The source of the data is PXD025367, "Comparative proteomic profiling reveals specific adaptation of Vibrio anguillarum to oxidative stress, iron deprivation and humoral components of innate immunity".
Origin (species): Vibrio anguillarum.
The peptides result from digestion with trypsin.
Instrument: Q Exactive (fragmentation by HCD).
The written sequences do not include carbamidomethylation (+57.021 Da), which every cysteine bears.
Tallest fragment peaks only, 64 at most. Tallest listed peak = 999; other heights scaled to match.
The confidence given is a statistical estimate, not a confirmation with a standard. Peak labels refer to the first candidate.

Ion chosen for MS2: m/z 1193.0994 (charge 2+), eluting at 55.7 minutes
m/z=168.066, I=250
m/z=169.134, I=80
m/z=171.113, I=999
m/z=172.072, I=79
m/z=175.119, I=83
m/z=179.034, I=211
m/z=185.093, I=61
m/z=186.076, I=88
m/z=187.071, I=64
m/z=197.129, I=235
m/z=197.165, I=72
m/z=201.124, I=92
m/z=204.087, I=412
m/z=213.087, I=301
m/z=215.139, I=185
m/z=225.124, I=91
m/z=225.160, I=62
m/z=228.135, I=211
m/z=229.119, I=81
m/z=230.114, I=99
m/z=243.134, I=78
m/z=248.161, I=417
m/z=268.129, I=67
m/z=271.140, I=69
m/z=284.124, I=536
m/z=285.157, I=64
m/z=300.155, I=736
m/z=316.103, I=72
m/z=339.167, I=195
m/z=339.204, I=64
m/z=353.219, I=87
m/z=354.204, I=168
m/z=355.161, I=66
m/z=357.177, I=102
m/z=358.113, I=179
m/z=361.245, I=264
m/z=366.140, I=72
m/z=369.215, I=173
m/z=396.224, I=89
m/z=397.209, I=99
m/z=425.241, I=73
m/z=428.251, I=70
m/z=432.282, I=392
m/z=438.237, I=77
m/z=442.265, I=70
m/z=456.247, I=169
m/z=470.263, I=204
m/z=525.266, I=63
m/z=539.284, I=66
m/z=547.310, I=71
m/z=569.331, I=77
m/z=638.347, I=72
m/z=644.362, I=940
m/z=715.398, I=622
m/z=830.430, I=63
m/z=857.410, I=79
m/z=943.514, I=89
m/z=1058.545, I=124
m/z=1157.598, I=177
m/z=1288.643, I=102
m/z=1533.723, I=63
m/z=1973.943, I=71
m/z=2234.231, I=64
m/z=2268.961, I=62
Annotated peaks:
171.113 → b2
644.362 → y6
300.155 → b3
715.398 → y7
284.124 → DAP internal
248.161 → y2
432.282 → y4
213.087 → PD internal
361.245 → y3
197.129 → LT-H2O internal
470.263 → b5
215.139 → LT internal
1157.598 → y11
1058.545 → y10
1288.643 → y12
397.209 → LDAP internal
201.124 → LD-CO internal
225.124 → LE-H2O internal
943.514 → y9
229.119 → LD internal
172.072 → NG internal
243.134 → LE internal
569.331 → b6
547.310 → y5
442.265 → a5
271.140 → GVN internal
355.161 → APDA internal
187.071 → DA internal
285.157 → NGL internal
830.430 → y8
185.093 → PD-CO internal
Plausible peptides:
  GLEIGVNGLDEMVDLDAPDALTK - confident
Mods: none
Molecular formula: C102H169N25O38S
Calculated monoisotopic mass: 2384.1781 Da
Intensity explained: 66%
Measured neutral mass: 2384.184 Da